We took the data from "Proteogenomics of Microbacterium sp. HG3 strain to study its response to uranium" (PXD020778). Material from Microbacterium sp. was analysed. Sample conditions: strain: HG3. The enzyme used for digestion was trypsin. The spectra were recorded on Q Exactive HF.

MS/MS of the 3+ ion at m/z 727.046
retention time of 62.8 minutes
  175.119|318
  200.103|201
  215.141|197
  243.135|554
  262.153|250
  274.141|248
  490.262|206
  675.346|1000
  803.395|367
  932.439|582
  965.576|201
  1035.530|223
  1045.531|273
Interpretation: NPKPC[Carbamidomethyl]PVLEVIEQGQVESR (90%)
Formula: C93H155N27O31S
Calculated monoisotopic mass: 2178.1103 Da
Cleavages seen: 8 of 18
Observed mass: 2178.116 Da
Stretches of unproven order: N1-E9, G14-Q15, V16-E17
Explained peaks: 175.12: y1, 215.14: internal-LE-CO, 243.14: internal-LE, 262.15: y2, 490.26: y4, 675.35: y6, 803.40: y7, 932.44: y8, 1035.53: b9, 1045.53: y9